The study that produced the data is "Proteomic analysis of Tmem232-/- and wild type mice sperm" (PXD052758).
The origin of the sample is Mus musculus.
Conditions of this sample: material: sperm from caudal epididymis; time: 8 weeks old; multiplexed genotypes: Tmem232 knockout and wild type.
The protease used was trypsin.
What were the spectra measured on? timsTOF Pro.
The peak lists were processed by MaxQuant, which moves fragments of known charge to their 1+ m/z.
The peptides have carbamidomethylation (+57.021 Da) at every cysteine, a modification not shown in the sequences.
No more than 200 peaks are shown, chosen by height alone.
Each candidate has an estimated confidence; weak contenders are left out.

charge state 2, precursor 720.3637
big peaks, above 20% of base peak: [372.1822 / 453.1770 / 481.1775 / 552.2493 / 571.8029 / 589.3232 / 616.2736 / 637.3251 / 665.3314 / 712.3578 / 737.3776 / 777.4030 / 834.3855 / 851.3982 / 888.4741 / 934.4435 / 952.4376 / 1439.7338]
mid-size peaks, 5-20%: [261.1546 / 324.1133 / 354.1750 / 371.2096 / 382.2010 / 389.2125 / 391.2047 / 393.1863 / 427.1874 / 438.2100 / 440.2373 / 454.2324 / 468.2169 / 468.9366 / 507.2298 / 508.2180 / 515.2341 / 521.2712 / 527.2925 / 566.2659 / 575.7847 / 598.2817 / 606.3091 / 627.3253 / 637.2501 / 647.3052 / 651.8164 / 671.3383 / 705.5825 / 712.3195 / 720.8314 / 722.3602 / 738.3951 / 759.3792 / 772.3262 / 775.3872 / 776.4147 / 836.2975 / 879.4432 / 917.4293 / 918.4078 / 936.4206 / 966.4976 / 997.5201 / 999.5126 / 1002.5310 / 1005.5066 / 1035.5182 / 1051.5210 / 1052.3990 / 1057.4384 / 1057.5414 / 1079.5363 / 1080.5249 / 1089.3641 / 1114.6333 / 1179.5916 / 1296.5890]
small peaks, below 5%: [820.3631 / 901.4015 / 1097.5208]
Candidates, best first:
1) VSNHNLADTVQNK, 0.99
Modifications: none
Cleavages seen: 9 of 12
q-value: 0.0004
Source protein: A-kinase anchor protein 3 (Akap3, O88987)
Residues: 770-782
Taxon: Mus musculus
Cleavage: one end was not made by the enzyme
Residues whose order the peaks leave open: V1-S2, N3-H4, A7-D8
Identified fragments:
m/z 552.2493: b5
m/z 952.4376: b9
m/z 665.3314: b6
m/z 851.3982: b8
m/z 372.1822: y3-NH3
m/z 589.3232: y5
m/z 934.4435: b9-H2O
m/z 888.4741: y8
m/z 834.3855: b8-NH3
m/z 1002.5310: y9
m/z 468.2169: b9-NH3(2+)
m/z 647.3052: b12(2+)
m/z 438.2100: b4
m/z 1179.5916: b11
m/z 627.3253: y11(2+)
m/z 261.1546: y2
m/z 1051.5210: b10
m/z 775.3872: y7
m/z 389.2125: y3